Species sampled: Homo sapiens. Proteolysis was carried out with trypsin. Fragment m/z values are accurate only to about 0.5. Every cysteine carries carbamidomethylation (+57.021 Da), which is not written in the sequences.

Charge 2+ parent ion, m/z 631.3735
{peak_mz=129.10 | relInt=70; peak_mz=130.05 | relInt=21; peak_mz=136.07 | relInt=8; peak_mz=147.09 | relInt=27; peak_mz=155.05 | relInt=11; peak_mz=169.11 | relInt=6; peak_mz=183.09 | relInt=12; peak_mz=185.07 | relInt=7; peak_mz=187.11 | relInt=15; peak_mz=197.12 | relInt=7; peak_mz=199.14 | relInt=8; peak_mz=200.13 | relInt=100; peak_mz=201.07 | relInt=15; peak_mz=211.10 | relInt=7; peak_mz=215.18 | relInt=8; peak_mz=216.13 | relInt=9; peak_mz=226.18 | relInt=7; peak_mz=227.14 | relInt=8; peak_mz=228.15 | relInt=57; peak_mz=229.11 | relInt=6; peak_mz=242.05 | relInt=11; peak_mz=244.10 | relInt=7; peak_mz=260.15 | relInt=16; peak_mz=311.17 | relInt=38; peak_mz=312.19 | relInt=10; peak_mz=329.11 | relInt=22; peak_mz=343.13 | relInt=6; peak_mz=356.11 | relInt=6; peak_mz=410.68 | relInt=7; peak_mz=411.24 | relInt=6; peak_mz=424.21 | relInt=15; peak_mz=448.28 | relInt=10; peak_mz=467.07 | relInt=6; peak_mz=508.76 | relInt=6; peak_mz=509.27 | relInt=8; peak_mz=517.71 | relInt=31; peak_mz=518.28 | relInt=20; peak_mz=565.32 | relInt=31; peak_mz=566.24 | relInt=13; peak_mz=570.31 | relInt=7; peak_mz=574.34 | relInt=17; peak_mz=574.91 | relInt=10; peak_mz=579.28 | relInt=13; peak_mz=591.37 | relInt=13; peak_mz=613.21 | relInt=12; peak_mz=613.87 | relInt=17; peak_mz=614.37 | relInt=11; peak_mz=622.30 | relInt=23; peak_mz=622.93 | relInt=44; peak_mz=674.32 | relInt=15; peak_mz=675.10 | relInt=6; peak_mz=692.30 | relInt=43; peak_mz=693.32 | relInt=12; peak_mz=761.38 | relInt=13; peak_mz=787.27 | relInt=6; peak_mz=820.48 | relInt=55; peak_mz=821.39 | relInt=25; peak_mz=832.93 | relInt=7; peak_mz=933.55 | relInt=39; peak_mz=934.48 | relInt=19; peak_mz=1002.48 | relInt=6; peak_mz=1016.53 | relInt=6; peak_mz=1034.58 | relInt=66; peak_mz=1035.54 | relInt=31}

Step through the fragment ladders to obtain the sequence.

For the precursor at m/z 631.3735 in charge state 2+, the neutral mass is 1260.732 Da.

The y series goes from the C-terminus, and its starting value is water plus a proton (19.018):
y1 147.09: +128.07 = K/Q
y2 260.15: +113.06 = L/I
y4 448.28: +188.13 = a gap (could be G + M, or S + T, in either order)
y 591.37: +143.09 = a stretch that the mass alone does not identify
y 692.30: +100.93 = T
y 820.48: +128.18 = K/Q
y 933.55: +113.07 = L/I
y 1034.58: +101.03 = T
Last y ion to MH+: 227.16 = a gap (could be A + R, or K/Q + V, or L/I + N, in either order)

b series, read from the N-terminus, starting from a proton (1.007):
b2 228.15: +227.14 = a gap (could be A + R, or K/Q + V, or L/I + N, in either order)
b3 329.11: +100.96 = T
b5 570.31: +241.20 = a gap (could be K/Q + L/I, in either order)
b 1002.48: +432.17 = a stretch that the mass alone does not identify
Step from the last b ion to MH+ less water: 241.25 = a gap (could be K/Q + L/I, in either order)

So far the sequence reads (227.14 Da)TL(K/Q)T(143.09 Da)(188.13 Da)L(K/Q), with masses in place of the unread parts. Mass does not tell L from I, so L stands for either.

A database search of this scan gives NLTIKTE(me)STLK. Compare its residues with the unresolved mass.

227.14: NL, 227.127 by calculation
143.09: E(me), 143.058 by calculation
188.13: ST, 188.080 by calculation
The peptide's calculated mass is 1260.729 Da.

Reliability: 0.90
Explained peaks: 129.10: y1-H2O | 147.09: y1 | 200.13: a2 | 211.10: b2-NH3 | 228.15: b2 | 260.15: y2 | 311.17: b3-H2O | 329.11: b3 | 343.13: y3-H2O | 410.68: y7++ | 424.21: b4-H2O | 448.28: y4 | 508.76: y9-H2O++ | 517.71: y9++ | 570.31: b5 | 574.34: y10++ or y5-NH3 | 591.37: y5 | 622.30: precursor-H2O++ | 674.32: y6-H2O | 692.30: y6 | 693.32: y6 isotope | 820.48: y7 | 821.39: y7 isotope | 933.55: y8 | 934.48: y8 isotope | 1002.48: b9 | 1016.53: y9-H2O | 1034.58: y9 | 1035.54: y9 isotope